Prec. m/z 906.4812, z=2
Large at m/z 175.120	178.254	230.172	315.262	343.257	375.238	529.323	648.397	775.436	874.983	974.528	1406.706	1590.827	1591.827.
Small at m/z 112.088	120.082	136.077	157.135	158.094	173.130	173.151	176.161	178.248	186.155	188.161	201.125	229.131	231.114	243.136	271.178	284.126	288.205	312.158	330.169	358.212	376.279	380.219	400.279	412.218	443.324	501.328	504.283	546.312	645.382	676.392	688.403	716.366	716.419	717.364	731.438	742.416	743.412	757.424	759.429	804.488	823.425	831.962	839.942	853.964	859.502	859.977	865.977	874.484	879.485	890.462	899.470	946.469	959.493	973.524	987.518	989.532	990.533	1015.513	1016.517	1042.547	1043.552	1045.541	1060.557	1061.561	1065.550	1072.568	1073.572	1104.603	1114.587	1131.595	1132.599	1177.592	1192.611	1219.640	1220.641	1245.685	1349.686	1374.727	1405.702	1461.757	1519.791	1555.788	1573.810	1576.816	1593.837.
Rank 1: [+229.1629]-LGEFM[+15.9949]VDSALESLR
Probability correct: 99%
Next best: none
Modified residues: a TMT 6/10/11-plex tag on the N-terminus and oxidation on M5; Formula: C76[13C]4H131N18[15N]O26S; Precursor error: +7.8 ppm; Explained intensity: 53%; Precursor neutral mass: 1810.948 Da; Order taken from the database: A9-L10
Fragment annotation: 230.17 [cleaved tag]; 775.44 [y7]; 175.12 [y1]; 648.40 [a4]; 529.32 [b3]; 375.24 [y3]; 343.26 [b1]; 974.53 [b7-CH4SO isotope]; 315.26 [a1]; 676.39 [b4]; 973.52 [b7-CH4SO]; 501.33 [a3]; 759.43 [b5-CH4SO]; 400.28 [b2]; 120.08 [imm F]; 1073.57 [y10-CH4SO isotope]; 158.09 [y1-NH3]; 688.40 [y6]; 890.46 [y8]; 1072.57 [y10-CH4SO]; 358.21 [y3-NH3]; 990.53 [y9 isotope]; 1405.70 [y13-CH4SO]; 1131.60 [b9-CH4SO]; 989.53 [y9]; 271.18 [y2-NH3]; 1219.64 [y11-CH4SO]; 1060.56 [b8-CH4SO]; 823.43 [b5]; 288.21 [y2]; 874.48 [prec-CH4SO^2]; 112.09 [imm R-NH3]; 1177.59 [b9-H2O]; 312.16 [internal LES-H2O]; 757.42 [y7-H2O]; 330.17 [internal LES]; 504.28 [y4]

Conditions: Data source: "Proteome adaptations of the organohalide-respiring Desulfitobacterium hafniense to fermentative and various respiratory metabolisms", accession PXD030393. Sample from Desulfitobacterium hafniense DCB-2. Sample conditions: strain: DCB-2; material: cells; extract: OFF-Gel peptide fraction; fraction: 01. The sample was digested using trypsin. Acquired on Orbitrap Fusion Lumos with HCD.